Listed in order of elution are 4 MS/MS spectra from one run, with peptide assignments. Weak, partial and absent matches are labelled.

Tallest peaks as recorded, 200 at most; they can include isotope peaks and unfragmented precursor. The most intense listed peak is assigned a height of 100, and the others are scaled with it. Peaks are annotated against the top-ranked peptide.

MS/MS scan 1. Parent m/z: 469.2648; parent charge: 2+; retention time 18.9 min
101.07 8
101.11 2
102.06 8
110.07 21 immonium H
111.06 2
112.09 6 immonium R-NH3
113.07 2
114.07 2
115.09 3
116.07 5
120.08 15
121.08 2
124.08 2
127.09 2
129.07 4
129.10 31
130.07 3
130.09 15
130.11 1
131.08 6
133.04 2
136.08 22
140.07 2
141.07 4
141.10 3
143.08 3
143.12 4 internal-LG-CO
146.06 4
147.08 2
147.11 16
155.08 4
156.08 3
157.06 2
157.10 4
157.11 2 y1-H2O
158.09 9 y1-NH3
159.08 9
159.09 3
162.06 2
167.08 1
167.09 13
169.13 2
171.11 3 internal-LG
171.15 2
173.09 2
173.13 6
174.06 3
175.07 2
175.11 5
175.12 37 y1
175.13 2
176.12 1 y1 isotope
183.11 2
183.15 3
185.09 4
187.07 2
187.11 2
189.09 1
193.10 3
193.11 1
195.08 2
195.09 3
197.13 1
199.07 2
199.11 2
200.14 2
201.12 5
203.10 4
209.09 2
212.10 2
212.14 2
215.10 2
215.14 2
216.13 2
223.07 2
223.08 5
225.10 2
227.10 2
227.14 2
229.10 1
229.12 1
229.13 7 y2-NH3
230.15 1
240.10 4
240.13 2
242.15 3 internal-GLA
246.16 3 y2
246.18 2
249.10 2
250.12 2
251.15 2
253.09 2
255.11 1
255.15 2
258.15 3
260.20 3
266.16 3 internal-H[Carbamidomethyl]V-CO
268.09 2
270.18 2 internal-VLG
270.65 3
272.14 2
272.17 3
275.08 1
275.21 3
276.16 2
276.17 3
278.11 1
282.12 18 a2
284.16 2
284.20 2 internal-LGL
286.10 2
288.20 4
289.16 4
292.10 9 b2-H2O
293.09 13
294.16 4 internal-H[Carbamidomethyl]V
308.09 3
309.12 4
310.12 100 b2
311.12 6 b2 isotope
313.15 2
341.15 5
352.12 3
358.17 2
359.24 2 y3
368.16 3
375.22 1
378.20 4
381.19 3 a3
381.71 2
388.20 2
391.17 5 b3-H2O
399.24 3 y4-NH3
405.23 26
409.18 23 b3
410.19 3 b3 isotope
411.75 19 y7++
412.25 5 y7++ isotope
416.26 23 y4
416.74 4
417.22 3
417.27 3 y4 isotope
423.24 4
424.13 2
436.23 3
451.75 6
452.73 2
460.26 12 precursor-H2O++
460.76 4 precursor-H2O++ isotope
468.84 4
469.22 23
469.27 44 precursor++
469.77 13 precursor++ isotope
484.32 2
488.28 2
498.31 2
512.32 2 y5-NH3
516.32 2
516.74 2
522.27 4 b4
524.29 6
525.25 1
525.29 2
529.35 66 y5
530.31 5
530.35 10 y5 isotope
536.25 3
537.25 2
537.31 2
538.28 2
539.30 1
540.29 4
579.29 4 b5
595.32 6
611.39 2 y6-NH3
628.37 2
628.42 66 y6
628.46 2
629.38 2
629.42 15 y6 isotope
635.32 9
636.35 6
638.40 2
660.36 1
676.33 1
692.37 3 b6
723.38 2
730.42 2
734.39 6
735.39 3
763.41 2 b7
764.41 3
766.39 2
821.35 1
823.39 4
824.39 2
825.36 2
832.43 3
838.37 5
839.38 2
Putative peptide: DH[Carbamidomethyl]VLGLAR (75%) / none of these (25%)

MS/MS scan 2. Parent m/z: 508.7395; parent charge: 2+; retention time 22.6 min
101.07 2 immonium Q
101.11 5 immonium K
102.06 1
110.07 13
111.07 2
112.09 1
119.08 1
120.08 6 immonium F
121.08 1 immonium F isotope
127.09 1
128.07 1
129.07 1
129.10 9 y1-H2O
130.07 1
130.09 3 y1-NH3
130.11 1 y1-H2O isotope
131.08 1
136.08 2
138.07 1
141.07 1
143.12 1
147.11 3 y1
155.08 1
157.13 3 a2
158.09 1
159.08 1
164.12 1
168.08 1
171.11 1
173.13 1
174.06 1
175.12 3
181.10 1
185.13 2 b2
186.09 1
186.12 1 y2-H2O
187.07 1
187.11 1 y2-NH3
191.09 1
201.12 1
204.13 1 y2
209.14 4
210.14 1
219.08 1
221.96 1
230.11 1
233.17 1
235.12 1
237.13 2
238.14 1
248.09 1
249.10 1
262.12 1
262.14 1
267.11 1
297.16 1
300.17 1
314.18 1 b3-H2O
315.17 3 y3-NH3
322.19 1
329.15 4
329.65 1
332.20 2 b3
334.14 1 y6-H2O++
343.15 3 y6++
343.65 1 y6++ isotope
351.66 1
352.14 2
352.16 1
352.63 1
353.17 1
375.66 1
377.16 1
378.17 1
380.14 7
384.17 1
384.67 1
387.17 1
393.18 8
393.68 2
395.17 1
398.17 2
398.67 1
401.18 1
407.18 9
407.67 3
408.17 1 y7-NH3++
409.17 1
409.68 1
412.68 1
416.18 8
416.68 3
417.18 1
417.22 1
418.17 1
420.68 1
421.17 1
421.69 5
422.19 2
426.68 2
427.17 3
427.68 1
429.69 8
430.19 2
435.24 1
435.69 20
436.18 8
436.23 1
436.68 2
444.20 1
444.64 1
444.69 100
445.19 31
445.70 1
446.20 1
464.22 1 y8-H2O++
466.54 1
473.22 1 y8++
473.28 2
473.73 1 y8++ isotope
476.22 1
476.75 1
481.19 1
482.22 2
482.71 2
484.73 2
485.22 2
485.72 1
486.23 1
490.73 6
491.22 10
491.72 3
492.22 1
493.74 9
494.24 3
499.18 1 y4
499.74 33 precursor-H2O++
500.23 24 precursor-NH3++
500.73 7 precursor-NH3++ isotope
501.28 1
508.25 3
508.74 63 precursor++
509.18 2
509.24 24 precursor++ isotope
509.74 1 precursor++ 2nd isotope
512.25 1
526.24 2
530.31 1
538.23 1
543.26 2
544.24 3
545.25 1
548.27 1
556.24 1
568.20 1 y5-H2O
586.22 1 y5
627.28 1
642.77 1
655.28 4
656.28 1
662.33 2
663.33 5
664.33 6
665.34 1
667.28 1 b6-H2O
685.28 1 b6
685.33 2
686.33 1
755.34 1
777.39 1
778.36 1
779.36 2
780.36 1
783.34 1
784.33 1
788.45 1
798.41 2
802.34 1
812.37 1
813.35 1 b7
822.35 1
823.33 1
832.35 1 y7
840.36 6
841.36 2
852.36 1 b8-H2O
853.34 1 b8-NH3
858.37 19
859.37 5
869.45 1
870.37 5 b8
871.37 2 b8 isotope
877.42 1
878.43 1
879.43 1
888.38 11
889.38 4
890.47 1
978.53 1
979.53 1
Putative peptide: ALFVSEQGK with a calcium ion in place of two protons (+37.947 Da); the site is not settled (75%) / none of these (25%)

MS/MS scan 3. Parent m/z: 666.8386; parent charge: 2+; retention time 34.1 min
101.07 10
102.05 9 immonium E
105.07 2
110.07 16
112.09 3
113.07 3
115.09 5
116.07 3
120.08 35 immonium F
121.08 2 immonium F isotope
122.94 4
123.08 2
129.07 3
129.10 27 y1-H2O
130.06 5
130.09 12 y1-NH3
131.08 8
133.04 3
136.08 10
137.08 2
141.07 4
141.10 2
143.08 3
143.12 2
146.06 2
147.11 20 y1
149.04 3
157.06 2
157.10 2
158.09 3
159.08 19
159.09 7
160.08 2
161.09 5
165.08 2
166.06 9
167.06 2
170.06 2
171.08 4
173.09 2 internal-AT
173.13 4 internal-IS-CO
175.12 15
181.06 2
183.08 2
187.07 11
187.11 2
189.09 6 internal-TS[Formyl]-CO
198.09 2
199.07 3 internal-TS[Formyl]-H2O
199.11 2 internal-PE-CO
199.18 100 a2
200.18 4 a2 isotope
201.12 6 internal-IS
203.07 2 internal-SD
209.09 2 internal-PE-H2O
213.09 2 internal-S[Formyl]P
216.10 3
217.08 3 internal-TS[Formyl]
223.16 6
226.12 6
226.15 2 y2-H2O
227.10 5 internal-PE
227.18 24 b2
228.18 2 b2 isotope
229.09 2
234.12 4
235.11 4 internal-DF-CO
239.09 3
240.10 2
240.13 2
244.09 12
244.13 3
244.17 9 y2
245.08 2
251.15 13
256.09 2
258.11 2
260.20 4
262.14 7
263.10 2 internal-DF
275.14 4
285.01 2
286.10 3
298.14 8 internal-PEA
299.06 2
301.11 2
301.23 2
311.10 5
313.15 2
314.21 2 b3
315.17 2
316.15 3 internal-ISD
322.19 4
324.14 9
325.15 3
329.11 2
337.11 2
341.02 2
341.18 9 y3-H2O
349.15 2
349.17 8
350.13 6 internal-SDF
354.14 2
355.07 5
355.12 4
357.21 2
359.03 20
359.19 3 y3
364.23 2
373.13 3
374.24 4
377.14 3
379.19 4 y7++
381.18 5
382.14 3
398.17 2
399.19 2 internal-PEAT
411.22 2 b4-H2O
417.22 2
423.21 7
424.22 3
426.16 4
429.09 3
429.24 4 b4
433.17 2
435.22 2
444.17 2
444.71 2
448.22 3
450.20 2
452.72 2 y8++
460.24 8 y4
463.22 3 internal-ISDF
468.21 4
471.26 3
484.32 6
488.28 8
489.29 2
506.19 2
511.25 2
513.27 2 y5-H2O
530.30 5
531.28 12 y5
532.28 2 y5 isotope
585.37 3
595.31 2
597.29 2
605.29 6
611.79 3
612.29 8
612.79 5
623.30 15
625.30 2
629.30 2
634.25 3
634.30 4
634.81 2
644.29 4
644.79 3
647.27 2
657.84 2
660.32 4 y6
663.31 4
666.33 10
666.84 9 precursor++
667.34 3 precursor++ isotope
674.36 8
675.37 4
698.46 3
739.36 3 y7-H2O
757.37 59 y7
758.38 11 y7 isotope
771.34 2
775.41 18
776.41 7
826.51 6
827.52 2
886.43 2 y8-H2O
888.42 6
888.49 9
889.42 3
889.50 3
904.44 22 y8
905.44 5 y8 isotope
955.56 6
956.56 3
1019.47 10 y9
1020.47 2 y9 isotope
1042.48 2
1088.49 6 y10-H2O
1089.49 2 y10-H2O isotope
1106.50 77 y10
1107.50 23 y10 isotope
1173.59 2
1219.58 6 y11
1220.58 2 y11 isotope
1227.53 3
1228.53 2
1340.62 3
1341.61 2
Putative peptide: LISDFPEATS[Formyl]PK (90%)
Elemental formula: C60H93N13O21 | Share of listed intensity explained: 50% | Backbone bonds with an ion: 11 of 11 | Protein match: Kininogen-1 (Kng1, O08677) | Taxon: Mus musculus | Order not shown by the fragments: none

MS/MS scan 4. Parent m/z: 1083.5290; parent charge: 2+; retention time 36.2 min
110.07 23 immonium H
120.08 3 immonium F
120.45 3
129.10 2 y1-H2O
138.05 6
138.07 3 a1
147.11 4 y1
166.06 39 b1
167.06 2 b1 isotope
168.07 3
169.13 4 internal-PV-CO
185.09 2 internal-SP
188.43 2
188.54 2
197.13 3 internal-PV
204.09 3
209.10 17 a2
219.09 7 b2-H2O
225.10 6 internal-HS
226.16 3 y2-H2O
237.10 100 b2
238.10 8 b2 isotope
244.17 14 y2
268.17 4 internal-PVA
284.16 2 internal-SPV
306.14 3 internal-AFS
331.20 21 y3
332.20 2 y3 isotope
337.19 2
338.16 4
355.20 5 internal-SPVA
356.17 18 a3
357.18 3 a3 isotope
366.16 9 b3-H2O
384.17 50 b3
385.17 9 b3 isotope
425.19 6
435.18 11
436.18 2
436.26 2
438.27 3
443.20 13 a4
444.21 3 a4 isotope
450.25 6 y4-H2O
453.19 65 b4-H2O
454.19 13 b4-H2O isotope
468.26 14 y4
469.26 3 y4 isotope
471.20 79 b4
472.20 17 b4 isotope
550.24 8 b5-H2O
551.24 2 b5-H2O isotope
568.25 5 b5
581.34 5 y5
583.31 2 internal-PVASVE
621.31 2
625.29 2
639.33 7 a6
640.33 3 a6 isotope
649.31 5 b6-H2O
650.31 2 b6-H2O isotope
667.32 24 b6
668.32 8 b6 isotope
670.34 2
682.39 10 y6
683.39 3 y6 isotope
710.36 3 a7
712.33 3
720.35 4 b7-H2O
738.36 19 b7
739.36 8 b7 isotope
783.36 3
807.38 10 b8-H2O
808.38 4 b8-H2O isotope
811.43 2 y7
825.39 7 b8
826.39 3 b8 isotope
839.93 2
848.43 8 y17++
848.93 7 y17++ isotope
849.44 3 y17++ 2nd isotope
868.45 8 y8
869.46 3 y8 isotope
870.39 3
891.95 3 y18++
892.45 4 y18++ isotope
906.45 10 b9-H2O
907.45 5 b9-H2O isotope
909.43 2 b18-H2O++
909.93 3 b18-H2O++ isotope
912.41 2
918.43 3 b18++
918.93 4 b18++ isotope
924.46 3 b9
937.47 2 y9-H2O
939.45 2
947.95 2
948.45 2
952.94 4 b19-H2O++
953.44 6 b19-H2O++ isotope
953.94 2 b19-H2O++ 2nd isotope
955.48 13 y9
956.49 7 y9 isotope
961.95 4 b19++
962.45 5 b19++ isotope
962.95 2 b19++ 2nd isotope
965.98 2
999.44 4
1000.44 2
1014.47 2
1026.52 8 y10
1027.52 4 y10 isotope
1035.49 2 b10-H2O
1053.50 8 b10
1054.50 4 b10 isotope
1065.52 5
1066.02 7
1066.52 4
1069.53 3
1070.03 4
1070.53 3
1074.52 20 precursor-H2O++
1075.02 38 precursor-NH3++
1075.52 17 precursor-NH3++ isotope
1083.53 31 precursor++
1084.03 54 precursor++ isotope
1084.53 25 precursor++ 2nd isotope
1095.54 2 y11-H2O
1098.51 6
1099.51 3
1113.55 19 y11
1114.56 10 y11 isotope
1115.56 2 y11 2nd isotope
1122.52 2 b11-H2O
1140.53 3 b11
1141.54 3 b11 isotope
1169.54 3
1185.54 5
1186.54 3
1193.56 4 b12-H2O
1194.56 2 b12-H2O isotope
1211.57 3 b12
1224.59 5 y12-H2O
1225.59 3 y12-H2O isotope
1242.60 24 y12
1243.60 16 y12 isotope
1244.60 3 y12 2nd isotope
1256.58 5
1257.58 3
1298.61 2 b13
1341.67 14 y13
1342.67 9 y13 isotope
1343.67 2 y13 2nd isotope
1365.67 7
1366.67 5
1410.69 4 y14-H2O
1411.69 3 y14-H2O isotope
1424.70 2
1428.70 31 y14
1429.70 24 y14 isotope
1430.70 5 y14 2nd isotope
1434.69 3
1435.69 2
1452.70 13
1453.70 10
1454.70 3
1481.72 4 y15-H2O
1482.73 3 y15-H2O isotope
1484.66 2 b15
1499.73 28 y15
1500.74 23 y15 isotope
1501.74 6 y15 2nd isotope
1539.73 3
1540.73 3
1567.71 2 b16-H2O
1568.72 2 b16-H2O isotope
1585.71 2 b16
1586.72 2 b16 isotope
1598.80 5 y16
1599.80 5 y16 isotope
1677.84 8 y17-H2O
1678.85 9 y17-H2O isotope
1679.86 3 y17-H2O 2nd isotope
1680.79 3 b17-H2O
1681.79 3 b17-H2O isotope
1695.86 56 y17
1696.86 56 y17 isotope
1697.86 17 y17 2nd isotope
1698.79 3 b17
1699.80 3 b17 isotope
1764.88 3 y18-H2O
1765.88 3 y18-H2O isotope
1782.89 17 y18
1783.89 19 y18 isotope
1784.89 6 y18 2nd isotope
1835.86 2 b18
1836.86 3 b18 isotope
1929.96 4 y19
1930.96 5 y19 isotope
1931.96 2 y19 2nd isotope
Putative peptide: [Formyl]-HAFSPVASVESASGETLHSPK (90%)
Elemental formula: C94H144N26O33 | Share of listed intensity explained: 89% | Backbone bonds with an ion: 20 of 20 | Protein match: Alpha-2-HS-glycoprotein (Ahsg, P29699) | Taxon: Mus musculus | Order not shown by the fragments: none

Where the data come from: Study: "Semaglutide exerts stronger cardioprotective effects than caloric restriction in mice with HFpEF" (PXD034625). Species sampled: Mus musculus. Aged female mice were fed a high-fat diet with angiotensin II infusion to model HFpEF, then treated with semaglutide, vehicle or pair feeding, and compared with chow controls. Left ventricle and plasma proteomes were measured. Proteins from plasma digested with trypsin, peptides fractionated offline (Dionex Ultimate 3000), separated by Easy-nLC 1200 and measured on Orbitrap Exploris 480 or Q Exactive HF; DDA library runs, DIA for samples. Sample details: material: blood plasma. The protease here was trypsin. Spectra were acquired by HCD fragmentation.